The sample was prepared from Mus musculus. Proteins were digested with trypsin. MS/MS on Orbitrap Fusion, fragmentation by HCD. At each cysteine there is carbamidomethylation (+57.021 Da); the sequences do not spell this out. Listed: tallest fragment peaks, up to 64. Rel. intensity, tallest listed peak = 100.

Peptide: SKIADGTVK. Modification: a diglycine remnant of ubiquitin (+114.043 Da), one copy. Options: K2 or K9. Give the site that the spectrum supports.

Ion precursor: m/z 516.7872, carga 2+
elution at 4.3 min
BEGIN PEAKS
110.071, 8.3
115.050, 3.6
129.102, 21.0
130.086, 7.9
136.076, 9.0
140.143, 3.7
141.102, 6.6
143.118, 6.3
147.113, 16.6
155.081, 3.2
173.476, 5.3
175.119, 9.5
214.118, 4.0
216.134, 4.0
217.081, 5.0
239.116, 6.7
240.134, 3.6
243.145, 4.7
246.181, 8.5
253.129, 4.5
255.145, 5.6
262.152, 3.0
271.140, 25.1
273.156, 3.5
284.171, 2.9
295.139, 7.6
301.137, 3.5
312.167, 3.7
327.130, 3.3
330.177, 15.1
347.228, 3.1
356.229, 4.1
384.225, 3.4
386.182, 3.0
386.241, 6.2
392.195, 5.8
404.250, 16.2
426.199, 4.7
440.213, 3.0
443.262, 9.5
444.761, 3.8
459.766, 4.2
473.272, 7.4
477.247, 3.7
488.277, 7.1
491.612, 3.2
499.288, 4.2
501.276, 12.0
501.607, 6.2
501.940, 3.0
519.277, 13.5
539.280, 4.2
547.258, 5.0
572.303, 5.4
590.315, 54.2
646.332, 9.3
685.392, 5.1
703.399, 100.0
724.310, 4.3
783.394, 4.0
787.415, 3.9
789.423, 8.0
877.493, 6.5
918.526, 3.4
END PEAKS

y1+ at 147.113, y6+ at 590.315 and y7+ at 703.399: consistent with K2, not with K9. The site is K2, that is, SK[+114.0429]IADGTVK.

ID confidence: very high, 99%
Ion assignments: {"y1-H2O+": 129.102, "y1-NH3+": 130.086, "y1+": 147.113, "y2+": 246.181, "b2-H2O+": 312.167, "b2+": 330.177, "y3+": 347.228, "int K[+114.0429]I": 356.229, "y4-H2O+": 386.241, "y4+": 404.250, "b3+": 443.262, "y8++": 473.272, "y5+": 519.277, "y6-H2O+": 572.303, "y6+": 590.315, "y7-H2O+": 685.392, "y7+": 703.399}